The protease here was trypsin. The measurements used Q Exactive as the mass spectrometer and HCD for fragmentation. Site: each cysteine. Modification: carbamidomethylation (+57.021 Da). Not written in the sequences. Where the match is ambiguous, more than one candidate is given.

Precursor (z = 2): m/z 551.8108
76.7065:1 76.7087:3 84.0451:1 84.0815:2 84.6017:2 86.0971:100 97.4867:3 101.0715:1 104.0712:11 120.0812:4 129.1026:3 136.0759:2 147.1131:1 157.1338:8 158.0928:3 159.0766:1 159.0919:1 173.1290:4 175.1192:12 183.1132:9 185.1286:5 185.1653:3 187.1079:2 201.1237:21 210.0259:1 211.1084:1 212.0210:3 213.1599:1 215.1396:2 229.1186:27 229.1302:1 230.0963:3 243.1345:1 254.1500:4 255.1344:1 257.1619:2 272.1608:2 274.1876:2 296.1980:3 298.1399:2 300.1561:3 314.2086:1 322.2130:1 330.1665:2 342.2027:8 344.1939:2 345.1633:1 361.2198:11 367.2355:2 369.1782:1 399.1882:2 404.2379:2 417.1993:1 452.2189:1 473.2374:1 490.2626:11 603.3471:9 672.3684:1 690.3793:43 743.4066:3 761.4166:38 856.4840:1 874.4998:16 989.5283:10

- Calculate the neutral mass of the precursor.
  The neutral mass is 1101.607 Da, from (m/z − 1.00728) × 2.

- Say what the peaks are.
  86.0971 imm(L/I), 690.3793 y6, 761.4166 y7, 229.1186 b2, 201.1237 a2, 874.4998 y8, 175.1192 y1, 361.2198 y3, 490.2626 y4, 989.5283 y9, 603.3471 y5, 157.1338 internal LA-CO, 342.2027 b3, 185.1286 internal LA, 254.1500 internal LAS-H2O, 158.0928 y1-NH3, 743.4066 y7-H2O, 300.1561 internal DLA, 274.1876 y2, 257.1619 y2-NH3, 330.1665 internal SLE, 187.1079 internal SV, 272.1608 internal LAS, 344.1939 y3-NH3, 215.1396 internal LE-CO, 314.2086 a3, 473.2374 y4-NH3, 856.4840 y8-H2O, 417.1993 internal SLES, 672.3684 y6-H2O, 84.0451 imm(E-H2O), 159.0766 internal AS, 243.1345 internal LE, 211.1084 b2-H2O

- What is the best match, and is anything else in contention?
  LDLASLESVR
How sure: high, 99%
Alternative assignments: none in contention

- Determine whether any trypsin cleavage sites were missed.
  Missed sites: 0.

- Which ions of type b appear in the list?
  b2 and b3.

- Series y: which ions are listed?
  y1, y2, y3, y4, y5, y6, y7, y8 and y9.

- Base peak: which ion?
  m/z 86.0971 is due to imm(L/I), that is, the immonium ion of leucine or isoleucine.